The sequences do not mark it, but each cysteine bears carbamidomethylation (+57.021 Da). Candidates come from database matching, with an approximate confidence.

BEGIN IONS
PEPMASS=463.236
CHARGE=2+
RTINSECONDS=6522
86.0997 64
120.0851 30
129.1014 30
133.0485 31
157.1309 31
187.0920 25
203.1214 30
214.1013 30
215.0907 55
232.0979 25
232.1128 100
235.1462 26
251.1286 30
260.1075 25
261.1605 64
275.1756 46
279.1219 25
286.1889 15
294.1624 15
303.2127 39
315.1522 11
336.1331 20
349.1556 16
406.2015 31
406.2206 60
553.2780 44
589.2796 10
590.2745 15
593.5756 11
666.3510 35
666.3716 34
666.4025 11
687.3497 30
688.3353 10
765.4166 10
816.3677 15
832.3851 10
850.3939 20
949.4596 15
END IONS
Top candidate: CVIFMGAK 0.90
Chemical formula: C41H68N10O10S2; Calculated mass: 924.4561 Da; Share of listed intensity explained: 24%; Backbone bonds with an ion: 3 of 7; Organism: Helicobacter pylori; Order taken from the database: C1-V2, F4-M5, G6-K8
Fragment assignments: 275.1756 [y3 +GAK]; 553.2780 [y5 +FM]; 666.3716 [y6 +I]; 260.1075 [b2 +CV]; 129.1014 [y1-H2O]; 232.1128 [a2]

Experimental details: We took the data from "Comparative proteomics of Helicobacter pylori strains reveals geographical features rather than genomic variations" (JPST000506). The sample: organism: Helicobacter pylori. Digested with trypsin.